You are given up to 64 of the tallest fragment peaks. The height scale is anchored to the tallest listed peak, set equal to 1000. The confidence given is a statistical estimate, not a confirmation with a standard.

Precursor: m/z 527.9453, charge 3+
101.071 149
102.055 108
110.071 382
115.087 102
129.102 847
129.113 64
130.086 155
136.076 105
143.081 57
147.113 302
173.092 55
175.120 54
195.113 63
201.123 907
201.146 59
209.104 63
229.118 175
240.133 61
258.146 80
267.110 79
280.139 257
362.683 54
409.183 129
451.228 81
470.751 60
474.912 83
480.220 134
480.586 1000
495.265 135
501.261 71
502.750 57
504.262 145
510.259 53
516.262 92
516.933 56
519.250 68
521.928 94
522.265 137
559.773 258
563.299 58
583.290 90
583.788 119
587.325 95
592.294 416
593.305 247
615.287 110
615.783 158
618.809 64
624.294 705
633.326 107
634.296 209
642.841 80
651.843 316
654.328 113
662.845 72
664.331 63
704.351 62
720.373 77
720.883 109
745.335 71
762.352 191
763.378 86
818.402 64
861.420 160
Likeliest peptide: AAHEAIKVQC(+57.02)QAQK
Reliability: 0.99
PTMs: carbamidomethylation on C10
Chemical formula: C66H112N22O21S
Calculated monoisotopic mass: 1580.8093 Da
Precursor error: +3.0 ppm
Matched intensity: 55%
Bonds covered: 12 of 13
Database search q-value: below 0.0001
From protein: Polyribonucleotide nucleotidyltransferase (pnp, A0A6N2RIY3)
Protein positions: 208-221
Protein's organism: Bacteroides intestinalis
Order taken from the database: C10-Q11
Labelled peaks:
Q immonium	101.07
E immonium	102.06
H immonium	110.07
a(2)	115.09
y(1)-H2O	129.10
y(1)-NH3	130.09
b(2)	143.08
y(1)	147.11
y(2)-NH3	258.15
b(3)	280.14
b(4)	409.18
internal-HEAI	451.23
b(5)	480.22
y(12)+++	480.59
y(8)++	495.27
y(13)+++	504.26
internal-KVQC(+57.02)	516.26
prec-NH3+++	522.27
y(10)++	587.33
b(6)	593.31
b(11)++	618.81
y(5)	634.30
y(11)-H2O++	642.84
y(11)++	651.84
b(12)++	654.33
y(12)++	720.37
y(6)-NH3	745.34
y(6)	762.35
y(7)	861.42

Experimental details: The peptides result from digestion with trypsin. Mass spectrometer Orbitrap Exploris 480, fragmentation HCD.